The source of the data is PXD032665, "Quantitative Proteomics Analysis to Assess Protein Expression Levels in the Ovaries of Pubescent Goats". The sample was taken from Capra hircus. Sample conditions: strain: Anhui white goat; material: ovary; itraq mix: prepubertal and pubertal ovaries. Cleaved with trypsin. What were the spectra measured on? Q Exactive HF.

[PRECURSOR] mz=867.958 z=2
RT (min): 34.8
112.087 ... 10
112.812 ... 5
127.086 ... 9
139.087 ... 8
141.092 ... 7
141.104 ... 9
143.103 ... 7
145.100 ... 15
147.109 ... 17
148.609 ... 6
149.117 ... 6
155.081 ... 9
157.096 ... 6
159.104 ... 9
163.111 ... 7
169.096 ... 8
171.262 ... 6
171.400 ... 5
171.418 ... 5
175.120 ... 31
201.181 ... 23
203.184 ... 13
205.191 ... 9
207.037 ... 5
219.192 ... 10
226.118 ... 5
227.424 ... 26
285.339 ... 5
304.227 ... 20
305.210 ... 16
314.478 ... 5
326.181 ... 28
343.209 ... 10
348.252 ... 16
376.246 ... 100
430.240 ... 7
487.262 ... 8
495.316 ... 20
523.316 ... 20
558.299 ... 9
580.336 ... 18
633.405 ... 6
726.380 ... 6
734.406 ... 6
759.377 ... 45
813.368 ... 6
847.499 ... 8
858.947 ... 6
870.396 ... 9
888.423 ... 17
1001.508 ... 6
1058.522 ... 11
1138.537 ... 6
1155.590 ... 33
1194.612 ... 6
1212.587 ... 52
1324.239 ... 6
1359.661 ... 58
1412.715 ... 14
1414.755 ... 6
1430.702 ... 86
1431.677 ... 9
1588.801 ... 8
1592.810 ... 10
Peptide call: (+304.21)-AFGPGLQ(+0.98)GGSAGSPAR, 99%
Modified residues: an iTRAQ 8-plex tag on the N-terminus and deamidation on Q7; Calculated monoisotopic mass: 1733.9004 Da; Explained intensity: 60%; Backbone bonds with an ion: 12 of 15; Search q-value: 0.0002; Protein: Filamin A (FLNA, A0A452E7C9); Position in protein: 1072-1087; Protein's organism: Capra hircus; Order not shown by the fragments: G8-S10, P14-A15
Labelled peaks: 376.246 b1, 1359.661 y15, 1212.587 y14, 759.377 y9, 1155.590 y13, 175.120 y1, 326.181 y3-NH3, 495.316 a2, 523.316 b2, 580.336 b3, 888.423 y10, 348.252 a1, 305.210 tag ion, 1058.522 y12, 112.087 imm R-NH3, 343.209 y3, 155.081 int. GP, 141.104 int. PA-CO, 870.396 y10-H2O, 127.086 int. GP-CO, 558.299 y6, 169.096 int. PA, 487.262 y5, 847.499 b6, 430.240 y4, 1138.537 y13-NH3, 858.947 precursor-H2O 2+, 734.406 b5, 1001.508 y11